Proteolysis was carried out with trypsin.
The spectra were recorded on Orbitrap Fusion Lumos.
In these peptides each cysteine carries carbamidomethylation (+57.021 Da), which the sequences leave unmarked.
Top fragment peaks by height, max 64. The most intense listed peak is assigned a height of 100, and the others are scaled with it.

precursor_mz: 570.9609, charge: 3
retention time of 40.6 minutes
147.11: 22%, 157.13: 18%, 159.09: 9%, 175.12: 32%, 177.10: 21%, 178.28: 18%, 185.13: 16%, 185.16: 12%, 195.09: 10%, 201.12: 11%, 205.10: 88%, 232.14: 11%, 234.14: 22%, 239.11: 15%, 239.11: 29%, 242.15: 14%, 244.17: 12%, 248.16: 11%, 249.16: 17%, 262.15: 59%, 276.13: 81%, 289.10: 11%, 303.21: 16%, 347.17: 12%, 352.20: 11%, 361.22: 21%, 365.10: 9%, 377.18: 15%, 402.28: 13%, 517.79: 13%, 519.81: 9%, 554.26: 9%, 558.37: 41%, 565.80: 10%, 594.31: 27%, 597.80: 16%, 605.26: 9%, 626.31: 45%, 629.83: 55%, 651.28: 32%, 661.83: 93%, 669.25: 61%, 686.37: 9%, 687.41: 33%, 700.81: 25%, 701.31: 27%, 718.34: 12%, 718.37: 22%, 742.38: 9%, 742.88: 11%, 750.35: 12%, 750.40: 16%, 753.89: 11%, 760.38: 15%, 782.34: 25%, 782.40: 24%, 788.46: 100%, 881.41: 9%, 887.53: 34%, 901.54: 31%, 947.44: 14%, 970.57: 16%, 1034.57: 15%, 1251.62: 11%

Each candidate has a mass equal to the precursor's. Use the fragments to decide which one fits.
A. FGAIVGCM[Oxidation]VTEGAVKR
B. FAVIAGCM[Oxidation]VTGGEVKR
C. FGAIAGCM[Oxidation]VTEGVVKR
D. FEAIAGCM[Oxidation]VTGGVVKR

FGAIAGCM[Oxidation]VTEGVVKR, option C. Matched ions (b and y): 9 for A, 4 for B, 18 for C and 5 for D.

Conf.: 0.99
Peaks accounted for:
157.13: int. AI-CO
175.12: y_1
177.10: a_2
185.13: int. AI
201.12: int. VT
205.10: b_2
242.15: int. GAI
276.13: b_3
289.10: int. AGC
303.21: y_2
365.10: int. GCM[Oxidation]
402.28: y_3
517.79: y_9++
558.37: y_5
565.80: y_10-CH4SO++
594.31: y_11-CH4SO++
597.80: y_10++
626.31: y_11++
629.83: y_12-CH4SO++
661.83: y_12++
686.37: y_13-CH4SO++
687.41: y_6
718.37: y_13++
750.40: y_15-CH4SO++
753.89: y_14++
782.40: y_15++
788.46: y_7
887.53: y_8
970.57: y_9-CH4SO
1034.57: y_9
1251.62: y_11